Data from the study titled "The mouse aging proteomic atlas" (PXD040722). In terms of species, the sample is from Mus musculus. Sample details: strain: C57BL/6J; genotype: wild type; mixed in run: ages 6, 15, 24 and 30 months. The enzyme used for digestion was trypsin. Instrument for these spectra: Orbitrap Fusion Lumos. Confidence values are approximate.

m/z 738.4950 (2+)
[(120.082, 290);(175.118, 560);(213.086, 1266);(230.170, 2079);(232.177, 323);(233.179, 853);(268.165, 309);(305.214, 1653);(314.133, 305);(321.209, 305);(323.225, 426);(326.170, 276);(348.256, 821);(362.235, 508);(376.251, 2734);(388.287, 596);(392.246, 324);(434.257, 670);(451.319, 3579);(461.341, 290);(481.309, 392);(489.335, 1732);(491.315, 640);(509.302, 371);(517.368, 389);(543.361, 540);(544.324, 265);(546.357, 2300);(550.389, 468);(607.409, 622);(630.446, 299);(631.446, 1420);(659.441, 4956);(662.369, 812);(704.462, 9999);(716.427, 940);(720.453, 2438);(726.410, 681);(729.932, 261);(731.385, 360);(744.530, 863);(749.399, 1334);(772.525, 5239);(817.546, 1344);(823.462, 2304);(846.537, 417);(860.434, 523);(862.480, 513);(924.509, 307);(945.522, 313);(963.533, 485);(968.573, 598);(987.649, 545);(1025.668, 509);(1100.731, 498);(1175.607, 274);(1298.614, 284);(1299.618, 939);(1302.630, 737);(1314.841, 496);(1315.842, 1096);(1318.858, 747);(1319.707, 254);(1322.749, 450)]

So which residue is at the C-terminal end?
Lysine (K).

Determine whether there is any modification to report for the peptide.
Yes, the peptide has a TMTpro tag on the N-terminus and a TMTpro tag on K9.

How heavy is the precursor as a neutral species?
A neutral mass of 1474.975 Da follows from (m/z − 1.00728) × 2.

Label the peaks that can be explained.
451.319 (y1 +K[TMTpro]), 550.389 (y2 +V), 607.409 (y3 +G), 704.462 (y4 +P), 817.546 (y5 +L), 987.649 (y7 +GL), 1100.731 (y8 +L), 376.251 (b1 +[TMTpro]-A), 489.335 (b2 +L), 546.357 (b3 +G), 659.441 (b4 +L), 772.525 (b5 +L), 1025.668 (b8 +PGV), 348.256 (a1), 461.341 (a2), 631.446 (a4), 744.530 (a5), 268.165 (internal LPG), 305.214 (cleaved tag)

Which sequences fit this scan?
[TMTpro]-ALGLLPGVK[TMTpro] [0.99]

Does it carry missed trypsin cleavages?
Zero missed sites.

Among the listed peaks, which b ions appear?
b1, b2, b3, b4, b5 and b8.

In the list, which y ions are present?
y1, y2, y3, y4, y5, y7 and y8.